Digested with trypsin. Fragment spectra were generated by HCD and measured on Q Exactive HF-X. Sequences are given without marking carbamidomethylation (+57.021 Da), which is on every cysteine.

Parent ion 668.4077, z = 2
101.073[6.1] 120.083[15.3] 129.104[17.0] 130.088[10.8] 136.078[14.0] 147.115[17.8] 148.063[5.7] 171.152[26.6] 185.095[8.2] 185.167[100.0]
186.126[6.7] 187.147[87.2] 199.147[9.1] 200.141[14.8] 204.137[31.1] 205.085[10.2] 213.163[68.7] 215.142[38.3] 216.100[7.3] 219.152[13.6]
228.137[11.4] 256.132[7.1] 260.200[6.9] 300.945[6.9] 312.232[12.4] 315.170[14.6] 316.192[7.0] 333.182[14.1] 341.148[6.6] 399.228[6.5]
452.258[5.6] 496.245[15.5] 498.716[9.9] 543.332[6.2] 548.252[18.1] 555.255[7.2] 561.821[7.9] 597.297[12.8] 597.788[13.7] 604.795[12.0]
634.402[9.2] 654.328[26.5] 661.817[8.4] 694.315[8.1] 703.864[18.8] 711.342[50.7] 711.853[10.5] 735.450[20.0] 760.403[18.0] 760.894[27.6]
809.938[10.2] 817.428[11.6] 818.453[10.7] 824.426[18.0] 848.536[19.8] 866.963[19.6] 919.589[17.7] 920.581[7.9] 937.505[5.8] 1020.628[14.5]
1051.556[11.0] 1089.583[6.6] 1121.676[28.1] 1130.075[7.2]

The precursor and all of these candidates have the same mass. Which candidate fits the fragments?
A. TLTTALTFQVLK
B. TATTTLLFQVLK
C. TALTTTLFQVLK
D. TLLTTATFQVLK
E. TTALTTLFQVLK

A

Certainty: very high, 99%
Peak labels: y1 = 147.115, y2 = 260.200, y5 = 634.402, y6 = 735.450, y7 = 848.536, y9 = 1020.628, y10 = 1121.676, b2 = 215.142, b3 = 316.192, y1-H2O = 129.104, y1-NH3 = 130.088, b4-H2O = 399.228, a2 = 187.147, imm. Q = 101.073, imm. F = 120.083